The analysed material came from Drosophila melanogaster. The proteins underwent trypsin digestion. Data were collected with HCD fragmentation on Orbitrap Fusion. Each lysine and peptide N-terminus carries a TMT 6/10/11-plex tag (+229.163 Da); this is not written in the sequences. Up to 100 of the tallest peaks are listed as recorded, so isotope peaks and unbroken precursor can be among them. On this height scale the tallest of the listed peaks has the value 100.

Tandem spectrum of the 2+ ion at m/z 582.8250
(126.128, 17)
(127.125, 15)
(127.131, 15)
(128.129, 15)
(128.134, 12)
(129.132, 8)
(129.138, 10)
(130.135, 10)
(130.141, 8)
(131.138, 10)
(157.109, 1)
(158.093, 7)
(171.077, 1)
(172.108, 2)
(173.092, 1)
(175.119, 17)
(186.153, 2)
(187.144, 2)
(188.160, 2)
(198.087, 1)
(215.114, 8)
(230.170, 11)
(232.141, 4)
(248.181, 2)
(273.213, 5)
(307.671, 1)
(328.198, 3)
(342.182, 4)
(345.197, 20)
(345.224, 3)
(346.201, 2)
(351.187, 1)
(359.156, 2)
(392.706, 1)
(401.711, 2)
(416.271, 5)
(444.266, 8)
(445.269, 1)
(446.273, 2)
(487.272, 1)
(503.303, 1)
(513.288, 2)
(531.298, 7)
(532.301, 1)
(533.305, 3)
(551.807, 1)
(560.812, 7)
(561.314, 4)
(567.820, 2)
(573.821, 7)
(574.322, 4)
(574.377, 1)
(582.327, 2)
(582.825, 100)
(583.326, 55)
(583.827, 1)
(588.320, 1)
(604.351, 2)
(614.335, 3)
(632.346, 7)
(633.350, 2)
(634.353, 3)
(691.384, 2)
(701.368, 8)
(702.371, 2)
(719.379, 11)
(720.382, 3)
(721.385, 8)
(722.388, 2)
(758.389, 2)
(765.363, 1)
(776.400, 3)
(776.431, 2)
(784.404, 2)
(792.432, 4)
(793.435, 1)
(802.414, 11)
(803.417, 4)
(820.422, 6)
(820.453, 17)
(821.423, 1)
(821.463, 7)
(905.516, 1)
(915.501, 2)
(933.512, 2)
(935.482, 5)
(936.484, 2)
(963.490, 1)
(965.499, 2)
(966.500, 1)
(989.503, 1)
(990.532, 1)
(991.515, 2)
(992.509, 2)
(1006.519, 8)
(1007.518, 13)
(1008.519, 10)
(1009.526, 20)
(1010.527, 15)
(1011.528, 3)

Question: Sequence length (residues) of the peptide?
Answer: It has 9 residues.

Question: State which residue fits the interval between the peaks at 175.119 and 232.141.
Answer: The separation is 57.022, consistent with glycine (G) at residue mass 57.021.

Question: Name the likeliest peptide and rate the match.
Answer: {"DVSTSTIGR": "secure"}

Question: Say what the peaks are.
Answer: 582.825: precursor++, 583.326: precursor++ isotope, 345.197: b(1), 175.119: y(1), 820.453: y(8), 126.128: tag reporter, 127.131: tag reporter, 128.129: tag reporter, 127.125: tag reporter, 128.134: tag reporter, 230.170: cleaved tag, 802.414: b(6)-H2O, 719.379: b(5), 131.138: tag reporter, 130.135: tag reporter, 129.138: tag reporter, 721.385: y(7), 129.132: tag reporter, 130.141: tag reporter, 701.368: b(5)-H2O, 215.114: y(2)-NH3, 444.266: b(2), 531.298: b(3), 632.346: b(4), 158.093: y(1)-NH3, 821.463: y(8) isotope, 573.821: precursor-H2O++, 820.422: b(6), 416.271: a(2), 792.432: a(6), 232.141: y(2), 574.322: precursor-H2O++ isotope, 803.417: b(6)-H2O isotope, 634.353: y(6), 328.198: y(3)-NH3, 533.305: y(5), 614.335: b(4)-H2O, 345.224: y(3), 720.382: b(5) isotope, 722.388: y(7) isotope, 691.384: a(5), 513.288: b(3)-H2O, 633.350: b(4) isotope, 604.351: a(4), 446.273: y(4), 702.371: b(5)-H2O isotope, 933.512: b(7), 346.201: b(1) isotope, 915.501: b(7)-H2O, 990.532: b(8), 821.423: b(6) isotope, 793.435: a(6) isotope, 583.827: precursor++ 2nd isotope, 532.301: b(3) isotope, 905.516: a(7), 157.109: y(1)-H2O, 445.269: b(2) isotope, 503.303: a(3)

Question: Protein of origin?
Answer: FI18012p1 (Dmel\CG4984, E1JGK3), residues 4 to 12 (shared; other genes: 1).

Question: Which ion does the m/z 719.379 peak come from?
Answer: mz=719.379; ion=b(5); description=the first 5 residues (DVSTS), charge 1+

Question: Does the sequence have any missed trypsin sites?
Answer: It has none.